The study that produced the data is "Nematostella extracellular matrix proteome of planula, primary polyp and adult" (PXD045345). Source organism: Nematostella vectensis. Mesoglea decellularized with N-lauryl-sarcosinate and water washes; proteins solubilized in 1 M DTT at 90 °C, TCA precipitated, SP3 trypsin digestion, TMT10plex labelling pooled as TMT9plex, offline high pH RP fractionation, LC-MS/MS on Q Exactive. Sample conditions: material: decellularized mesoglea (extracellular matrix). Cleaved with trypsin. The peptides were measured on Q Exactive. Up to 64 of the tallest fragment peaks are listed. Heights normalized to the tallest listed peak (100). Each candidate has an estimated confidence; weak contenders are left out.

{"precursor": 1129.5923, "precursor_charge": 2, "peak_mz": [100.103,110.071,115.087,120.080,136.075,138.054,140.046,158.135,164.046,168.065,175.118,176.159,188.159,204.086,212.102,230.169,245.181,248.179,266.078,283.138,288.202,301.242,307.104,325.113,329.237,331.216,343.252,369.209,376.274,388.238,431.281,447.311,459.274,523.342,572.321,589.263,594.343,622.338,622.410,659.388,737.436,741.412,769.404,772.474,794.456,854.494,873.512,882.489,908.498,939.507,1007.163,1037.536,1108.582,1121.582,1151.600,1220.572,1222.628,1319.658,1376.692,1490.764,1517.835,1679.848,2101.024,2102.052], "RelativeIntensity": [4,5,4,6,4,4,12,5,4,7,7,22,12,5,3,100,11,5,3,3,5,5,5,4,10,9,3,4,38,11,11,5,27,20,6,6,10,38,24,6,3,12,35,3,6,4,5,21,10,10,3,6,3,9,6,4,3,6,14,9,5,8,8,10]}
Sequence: [+229.1629]-TGAYFLGPNAENGN[+0.9840]VFK[+229.1629]
Probability correct: 0.99
PTMs: a TMT 6/10/11-plex tag on the N-terminus, deamidation on N14 and a TMT 6/10/11-plex tag on K17 | Formula: C98[13C]8H158N22[15N]2O30 | Error: -3.7 ppm | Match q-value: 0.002 | From protein: Uncharacterized protein (NEMVEDRAFT_v1g208016, A7S7J3)
Labelled peaks: {"F immonium": 120.080, "Y immonium": 136.075, "int PN": 212.102, "intact tag": 230.169, "int PNA": 283.138, "b1": 331.216, "y1": 376.274, "b2": 388.238, "a3": 431.281, "b3": 459.274, "y2": 523.342, "a4": 594.343, "b4": 622.338, "y3": 622.410, "y4": 737.436, "a5": 741.412, "b5": 769.404, "y5": 794.456, "a6": 854.494, "b6": 882.489, "y6": 908.498, "b7": 939.507, "y7": 1037.536, "y8": 1108.582, "y9": 1222.628, "y11": 1376.692}